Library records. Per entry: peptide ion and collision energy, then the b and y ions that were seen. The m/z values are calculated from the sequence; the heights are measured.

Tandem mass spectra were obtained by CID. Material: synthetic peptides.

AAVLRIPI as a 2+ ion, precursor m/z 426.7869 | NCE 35
355.7498:999 y6^2+
624.4191:639 b6
611.4239:579 y5
229.1547:539 y2
710.4923:330 y6
498.3398:230 y4
361.2396:220 b7^2+
242.1499:190 b3
342.2387:130 y3
511.3351:120 b5
143.0815:80 b2
721.4719:70 b7
391.2683:50 y7^2+
312.7132:30 b6^2+
132.1019:20 y1

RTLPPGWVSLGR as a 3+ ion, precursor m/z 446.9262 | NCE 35
404.7269:999 b7^2+
432.2565:879 y4
454.2610:679 b8^2+
531.3250:470 y5
497.7771:260 b9^2+
232.1404:160 y2
554.3191:160 b10^2+
808.4464:160 b7
345.2245:150 y3
622.3671:150 b6
266.1661:140 y5^2+
359.2057:120 y6^2+
371.2401:120 b3
234.6501:60 b4^2+
484.7693:60 y9^2+
774.4257:40 y7
436.2429:30 y8^2+
129.5817:20 b2^2+
173.1159:20 y3^2+
175.1190:20 y1
283.1765:20 b5^2+
311.6872:20 b6^2+
387.7165:20 y7^2+
541.3113:20 y10^2+
565.3456:20 b5
582.8298:20 b11^2+

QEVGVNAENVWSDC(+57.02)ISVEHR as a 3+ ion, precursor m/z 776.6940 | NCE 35
908.4076:999 y15^2+
1035.9867:400 y18^2+
986.4525:260 y17^2+
627.3209:150 y5
900.4356:130 y7
644.7906:90 y10^2+
740.4050:90 y6
815.8676:90 y13^2+
751.3463:80 y12^2+
957.9418:80 y16^2+
694.3248:70 y11^2+
551.7509:60 y9^2+
1102.4946:60 y9
540.2889:50 y4
441.2205:40 y3
1015.4626:40 y8
312.1779:30 y2
357.1768:30 b3
513.2667:30 b5
698.3468:30 b7
1288.5739:30 y10
414.1983:20 b4
450.7214:20 y7^2+
1040.5007:20 b10
258.1085:10 b2
508.2349:10 y8^2+